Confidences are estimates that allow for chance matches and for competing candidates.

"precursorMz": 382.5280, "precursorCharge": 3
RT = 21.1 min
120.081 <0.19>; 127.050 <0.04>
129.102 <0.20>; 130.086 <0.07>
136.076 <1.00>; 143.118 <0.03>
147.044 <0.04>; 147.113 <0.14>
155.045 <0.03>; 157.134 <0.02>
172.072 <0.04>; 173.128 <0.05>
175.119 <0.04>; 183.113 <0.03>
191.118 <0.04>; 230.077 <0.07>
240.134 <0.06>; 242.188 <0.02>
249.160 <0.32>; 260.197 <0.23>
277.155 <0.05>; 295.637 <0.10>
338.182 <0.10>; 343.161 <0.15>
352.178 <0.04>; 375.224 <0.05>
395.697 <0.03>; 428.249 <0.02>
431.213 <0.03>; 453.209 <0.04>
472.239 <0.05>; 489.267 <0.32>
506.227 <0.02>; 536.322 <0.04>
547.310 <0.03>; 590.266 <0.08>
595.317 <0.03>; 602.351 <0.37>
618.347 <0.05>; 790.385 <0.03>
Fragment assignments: 175.119 is y1 +R; 338.182 is y2 +Y; 453.209 is y3 +D; 590.266 is y4 +H; 295.637 is y4 2+; 352.178 is y5 2+ +I; 790.385 is y6 +S; 395.697 is y6 2+; 431.213 is y7 2+ +A; 172.072 is b2 +GN; 155.045 is b2-NH3; 136.076 is Y immonium
Sequence: GNLASIHDYR
Probability: 99%
Mods: none
Theoretical neutral mass: 1144.5625 Da
Precursor error: -0.3 ppm
Explained intensity: 36%
Bonds covered: 8 of 9
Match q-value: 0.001

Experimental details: Protease for the digest: trypsin. Acquisition: HCD on Q Exactive HF.